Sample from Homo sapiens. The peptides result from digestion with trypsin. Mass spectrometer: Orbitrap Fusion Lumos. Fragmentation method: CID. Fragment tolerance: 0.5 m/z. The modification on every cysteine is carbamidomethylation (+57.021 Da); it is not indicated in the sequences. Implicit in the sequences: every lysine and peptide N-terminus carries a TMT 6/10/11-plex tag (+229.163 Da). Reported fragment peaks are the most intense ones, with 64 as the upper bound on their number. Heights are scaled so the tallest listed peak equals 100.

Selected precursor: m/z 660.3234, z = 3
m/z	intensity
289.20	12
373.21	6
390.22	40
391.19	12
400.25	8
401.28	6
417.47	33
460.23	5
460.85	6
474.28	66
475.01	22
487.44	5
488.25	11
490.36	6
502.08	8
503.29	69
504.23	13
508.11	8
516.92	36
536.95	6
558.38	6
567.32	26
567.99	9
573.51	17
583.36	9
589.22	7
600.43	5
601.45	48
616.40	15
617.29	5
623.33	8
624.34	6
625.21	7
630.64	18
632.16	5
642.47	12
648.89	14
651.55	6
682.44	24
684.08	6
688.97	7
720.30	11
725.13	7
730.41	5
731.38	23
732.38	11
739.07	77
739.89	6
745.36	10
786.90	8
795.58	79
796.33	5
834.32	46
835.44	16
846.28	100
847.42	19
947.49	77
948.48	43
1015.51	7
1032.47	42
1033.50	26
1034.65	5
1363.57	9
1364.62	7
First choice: M(+15.99)DPMNIWDDIITNR
P(correct): 75%
Not ruled out: MDPM(+15.99)NIWDDIITNR, 25%
Species: Homo sapiens
Neutral mass: 1977.948 Da
Explained peaks, taking the likeliest candidate: 289.20 -> y2, 373.21 -> y3-NH3, 390.22 -> y3, 391.19 -> y3 isotope, 474.28 -> b2-H2O or b6^2, 503.29 -> y4, 504.23 -> y4 isotope, 516.92 -> y8^2, 558.38 -> b7-H2O^2, 567.32 -> b7^2, 573.51 -> y9^2, 589.22 -> b3, 616.40 -> y5, 617.29 -> y5 isotope, 630.64 -> y10^2, 682.44 -> b9^2, 720.30 -> b4, 731.38 -> y6, 732.38 -> y6 isotope, 739.07 -> b10^2, 795.58 -> b11^2, 834.32 -> b5, 835.44 -> b5 isotope, 846.28 -> y7 or b12^2, 947.49 -> b6, 948.48 -> b6 isotope, 1015.51 -> y8-NH3, 1032.47 -> y8, 1033.50 -> y8 isotope, 1363.57 -> b9, 1364.62 -> b9 isotope